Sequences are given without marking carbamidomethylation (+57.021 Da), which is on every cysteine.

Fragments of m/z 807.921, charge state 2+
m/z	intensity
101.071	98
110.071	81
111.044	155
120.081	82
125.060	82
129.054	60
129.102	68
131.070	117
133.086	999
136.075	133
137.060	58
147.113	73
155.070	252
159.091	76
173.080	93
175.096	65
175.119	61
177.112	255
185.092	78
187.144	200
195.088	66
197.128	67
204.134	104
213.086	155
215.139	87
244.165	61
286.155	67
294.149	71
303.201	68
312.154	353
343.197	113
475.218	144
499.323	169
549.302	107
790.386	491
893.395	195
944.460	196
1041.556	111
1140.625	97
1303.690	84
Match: DPVYVDLEANPVVGK
Certainty: 99%
Close rivals: none found
Chemical formula: C73H115N17O24
Calculated mass: 1613.8301 Da
Matched intensity: 28%
Measured neutral mass: 1613.827 Da
Order not shown by the fragments: D1-P2, D6-N10, P11-V12
Ions assigned: 129.102 y1-H2O, 136.075 imm Y, 147.113 y1, 185.092 a2, 204.134 y2, 213.086 b2, 303.201 y3, 312.154 b3, 475.218 b4, 499.323 y5, 1041.556 y10, 1140.625 y11, 1303.690 y12

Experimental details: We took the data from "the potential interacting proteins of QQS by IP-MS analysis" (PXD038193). The sample analysed here came from Arabidopsis thaliana. Protein cleavage by trypsin. These are HCD spectra acquired on LTQ.